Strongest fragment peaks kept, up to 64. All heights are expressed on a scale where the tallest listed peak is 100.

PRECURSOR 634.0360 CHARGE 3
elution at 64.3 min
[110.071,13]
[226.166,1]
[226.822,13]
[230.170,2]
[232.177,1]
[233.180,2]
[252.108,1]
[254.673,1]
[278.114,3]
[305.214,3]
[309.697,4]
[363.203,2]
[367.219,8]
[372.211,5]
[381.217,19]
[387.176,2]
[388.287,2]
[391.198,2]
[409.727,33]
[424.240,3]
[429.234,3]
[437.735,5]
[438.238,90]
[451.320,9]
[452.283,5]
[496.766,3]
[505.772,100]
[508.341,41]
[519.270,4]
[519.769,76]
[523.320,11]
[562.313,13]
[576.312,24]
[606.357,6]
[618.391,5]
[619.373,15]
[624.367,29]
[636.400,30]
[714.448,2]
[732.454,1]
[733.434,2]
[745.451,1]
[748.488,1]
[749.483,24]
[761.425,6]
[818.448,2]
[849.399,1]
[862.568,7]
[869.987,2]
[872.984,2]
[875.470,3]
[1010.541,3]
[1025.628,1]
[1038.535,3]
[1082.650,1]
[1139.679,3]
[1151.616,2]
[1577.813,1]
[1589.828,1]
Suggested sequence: [+304.2071]-FATHGGYLLQGK[+304.2071]
Confidence: confident
Could also be: none found
PTMs: a TMTpro tag on the N-terminus and a TMTpro tag on K12 | Molecular formula: C76[13C]14H140N18[15N]4O22 | Bonds covered: 11 of 11 | Measured neutral mass: 1899.086 Da | Residues whose order the peaks leave open: none
Annotation:
mz,ion
110.071,imm H
226.166,y1 2+
252.108,int(HGG)
254.673,y2 2+
278.114,int(GGY)
305.214,intact tag
372.211,b4-H2O 2+
381.217,b4 2+
391.198,int(GGYL)
409.727,b5 2+
429.234,b6-H2O 2+
438.238,b6 2+
451.320,y1
452.283,b1
508.341,y2
519.769,b7 2+
523.320,b2
576.312,b8 2+
606.357,b3-H2O
618.391,y3-H2O
619.373,y3-NH3
624.367,b3
636.400,y3
732.454,y4-NH3
733.434,a4
749.483,y4
761.425,b4
818.448,b5
862.568,y5
875.470,b6
1010.541,a7
1025.628,y6
1038.535,b7
1082.650,y7
1139.679,y8
1151.616,b8

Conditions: Digest: trypsin. Run on Orbitrap Fusion Lumos.